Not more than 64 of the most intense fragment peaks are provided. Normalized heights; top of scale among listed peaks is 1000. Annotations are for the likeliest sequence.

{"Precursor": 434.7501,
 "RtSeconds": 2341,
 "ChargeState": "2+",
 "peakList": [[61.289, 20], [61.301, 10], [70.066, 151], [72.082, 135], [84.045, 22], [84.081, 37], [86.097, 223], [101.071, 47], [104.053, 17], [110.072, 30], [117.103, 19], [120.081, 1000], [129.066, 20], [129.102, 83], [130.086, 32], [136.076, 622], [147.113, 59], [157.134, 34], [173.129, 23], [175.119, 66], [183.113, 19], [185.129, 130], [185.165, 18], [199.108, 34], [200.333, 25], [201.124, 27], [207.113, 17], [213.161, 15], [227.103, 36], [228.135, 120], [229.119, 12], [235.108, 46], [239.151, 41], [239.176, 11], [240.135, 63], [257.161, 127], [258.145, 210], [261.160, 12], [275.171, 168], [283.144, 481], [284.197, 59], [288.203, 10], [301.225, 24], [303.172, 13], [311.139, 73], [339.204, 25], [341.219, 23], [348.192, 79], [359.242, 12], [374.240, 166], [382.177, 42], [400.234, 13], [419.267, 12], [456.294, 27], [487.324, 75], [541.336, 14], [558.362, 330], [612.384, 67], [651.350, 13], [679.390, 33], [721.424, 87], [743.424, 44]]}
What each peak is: 147.113 [y1 +K], 275.171 [y2 +Q], 374.240 [y3 +V], 487.324 [y4 +L], 558.362 [y5 +A], 721.424 [y6 +Y], 311.139 [b2 +FY], 382.177 [b3 +A], 129.102 [y1-H2O], 130.086 [y1-NH3], 257.161 [y2-H2O], 258.145 [y2-NH3], 541.336 [y5-NH3], 283.144 [a2], 157.134 [internal AL-CO], 185.129 [internal AL], 185.165 [internal LV-CO], 207.113 [internal YA-CO], 213.161 [internal LV], 228.135 [internal VQ], 235.108 [internal YA], 284.197 [internal ALV], 341.219 [internal LVQ], 348.192 [internal YAL], 72.082 [V immonium], 84.045 [Q-NH3 immonium], 84.081 [K-NH3 immonium], 86.097 [L/I immonium], 101.071 [Q immonium], 120.081 [F immonium], 136.076 [Y immonium]
Putative IDs:
* FYALVQK | 0.99
Elemental formula: C43H65N9O10 | Precursor mass error: +0.2 ppm | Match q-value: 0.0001 | Precursor neutral mass: 867.486 Da

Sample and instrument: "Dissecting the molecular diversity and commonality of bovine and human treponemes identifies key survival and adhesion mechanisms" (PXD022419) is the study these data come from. Recorded for this sample: organism: Treponema phagedenis; material: cell pellet. Protease: trypsin. Note that the instrument was Q Exactive.